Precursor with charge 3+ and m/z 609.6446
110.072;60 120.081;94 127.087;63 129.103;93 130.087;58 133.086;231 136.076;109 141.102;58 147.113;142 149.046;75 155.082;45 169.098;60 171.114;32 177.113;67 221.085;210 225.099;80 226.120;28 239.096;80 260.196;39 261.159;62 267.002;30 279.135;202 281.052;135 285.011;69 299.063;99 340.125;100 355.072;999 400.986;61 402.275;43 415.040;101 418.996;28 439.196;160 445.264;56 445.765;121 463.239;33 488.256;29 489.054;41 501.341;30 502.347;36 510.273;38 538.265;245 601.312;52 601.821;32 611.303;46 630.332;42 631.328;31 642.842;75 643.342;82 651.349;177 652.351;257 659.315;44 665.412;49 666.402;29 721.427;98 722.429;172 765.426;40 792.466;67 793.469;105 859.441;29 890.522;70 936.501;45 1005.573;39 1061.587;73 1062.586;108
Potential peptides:
  TALHDLHVSLGGTM(ox)VPY | 55%
Measured neutral mass: 1825.912 Da
Ions assigned: b5 at 538.265 | y2 at 279.135 | b6 at 651.349 | immonium Y at 136.076 | b13-H2O++ iso1 at 643.342 | b13-H2O++ at 642.842 | immonium H at 110.072 | b12++ at 601.312 | b2-H2O at 155.082

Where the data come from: Sample: Saccharomyces cerevisiae. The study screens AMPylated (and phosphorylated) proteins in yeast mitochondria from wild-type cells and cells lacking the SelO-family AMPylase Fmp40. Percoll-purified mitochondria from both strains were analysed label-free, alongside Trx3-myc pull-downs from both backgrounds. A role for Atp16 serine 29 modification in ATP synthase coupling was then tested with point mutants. The sample: material: mitochondria; genotype: wild type; method: Orbitrap Exploris 480, DDA positive mode. Proteins were cut into peptides with trypsin. The data were collected using HCD fragmentation.